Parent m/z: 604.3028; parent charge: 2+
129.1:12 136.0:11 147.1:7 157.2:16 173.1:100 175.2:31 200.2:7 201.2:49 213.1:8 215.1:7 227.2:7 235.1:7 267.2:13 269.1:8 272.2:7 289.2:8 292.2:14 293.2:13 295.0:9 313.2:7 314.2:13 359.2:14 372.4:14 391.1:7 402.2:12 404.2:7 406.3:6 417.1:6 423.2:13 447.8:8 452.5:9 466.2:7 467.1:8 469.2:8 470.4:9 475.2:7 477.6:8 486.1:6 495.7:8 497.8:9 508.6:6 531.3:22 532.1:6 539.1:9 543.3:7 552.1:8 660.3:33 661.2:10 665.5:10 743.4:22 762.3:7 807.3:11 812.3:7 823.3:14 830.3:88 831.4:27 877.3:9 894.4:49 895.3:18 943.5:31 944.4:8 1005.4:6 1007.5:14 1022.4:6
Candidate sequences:
1) SLISM(ox)EEINR (99%)
Error: -0.3 ppm | Observed mass: 1206.591 Da
Ion assignments: y1 = 175.2; y2 = 289.2; y3 = 402.2; y4 = 531.3; y5 = 660.3; y6 = 807.3; y6++ = 404.2; y7 = 894.4; y7++ = 447.8; y8 = 1007.5; b2 = 201.2; b3 = 314.2; y1-H2O = 157.2; y2-NH3 = 272.2; a2 = 173.1; y5 13C = 661.2; y7 13C = 895.3

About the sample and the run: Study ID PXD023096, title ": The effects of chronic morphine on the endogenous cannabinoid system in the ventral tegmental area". Origin (species): Rattus norvegicus. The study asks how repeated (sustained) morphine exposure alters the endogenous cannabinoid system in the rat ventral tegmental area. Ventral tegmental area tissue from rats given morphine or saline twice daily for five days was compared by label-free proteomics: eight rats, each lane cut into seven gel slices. Experimental condition: strain: Sprague Dawley; material: ventral tegmental area tissue; extract: RIPA lysate, SDS-PAGE in-gel trypsin digest. Instrument = Orbitrap Fusion Lumos. Expect fragment mass errors of up to 0.5 m/z.